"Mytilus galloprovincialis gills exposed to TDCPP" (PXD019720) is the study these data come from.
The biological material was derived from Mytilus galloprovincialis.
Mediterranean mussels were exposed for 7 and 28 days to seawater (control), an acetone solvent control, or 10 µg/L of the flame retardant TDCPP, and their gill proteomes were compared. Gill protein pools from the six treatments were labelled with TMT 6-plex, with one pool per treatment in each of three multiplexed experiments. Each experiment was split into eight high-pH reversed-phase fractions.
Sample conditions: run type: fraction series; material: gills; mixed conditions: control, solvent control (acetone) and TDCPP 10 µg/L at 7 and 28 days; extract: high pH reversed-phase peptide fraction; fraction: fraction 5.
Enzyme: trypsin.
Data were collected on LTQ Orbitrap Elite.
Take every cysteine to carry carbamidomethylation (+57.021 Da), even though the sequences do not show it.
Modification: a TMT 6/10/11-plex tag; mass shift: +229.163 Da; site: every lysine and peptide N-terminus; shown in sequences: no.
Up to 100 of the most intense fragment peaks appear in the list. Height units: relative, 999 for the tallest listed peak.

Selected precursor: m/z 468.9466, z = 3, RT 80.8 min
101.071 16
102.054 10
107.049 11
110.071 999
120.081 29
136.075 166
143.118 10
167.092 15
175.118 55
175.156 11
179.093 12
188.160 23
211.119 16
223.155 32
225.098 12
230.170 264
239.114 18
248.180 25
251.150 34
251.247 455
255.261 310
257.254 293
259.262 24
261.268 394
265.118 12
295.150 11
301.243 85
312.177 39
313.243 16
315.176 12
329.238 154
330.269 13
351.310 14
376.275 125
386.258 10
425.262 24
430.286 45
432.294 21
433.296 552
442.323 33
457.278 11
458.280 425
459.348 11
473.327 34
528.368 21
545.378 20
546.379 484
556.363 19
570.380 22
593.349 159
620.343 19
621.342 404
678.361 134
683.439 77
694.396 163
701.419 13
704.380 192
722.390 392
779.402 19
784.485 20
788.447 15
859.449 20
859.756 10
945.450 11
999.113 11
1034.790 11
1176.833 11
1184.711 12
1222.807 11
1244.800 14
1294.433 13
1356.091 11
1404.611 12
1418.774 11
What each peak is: 376.275 (y1), 433.296 (y2), 546.379 (y3), 683.439 (y4), 784.485 (y5), 329.238 (b1), 458.280 (b2), 621.342 (b3), 722.390 (b4), 859.449 (b5), 528.368 (y3-H2O), 704.380 (b4-H2O), 301.243 (a1), 430.286 (a2), 593.349 (a3), 694.396 (a4), 211.119 (internal TH-CO), 223.155 (internal HL-CO), 239.114 (internal TH), 251.150 (internal HL), 265.118 (internal YT), 102.054 (imm E), 110.071 (imm H), 136.075 (imm Y), 230.170 (intact tag)
Candidate: VEYTHLGK
Probability: 99%
Next best: none close
Modifications: only the fixed ones | Molecular formula: C59[13C]8H107N13[15N]2O17 | Theoretical neutral mass: 1403.8178 Da | Precursor error: +0.1 ppm | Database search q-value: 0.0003 | Species: Mytilus galloprovincialis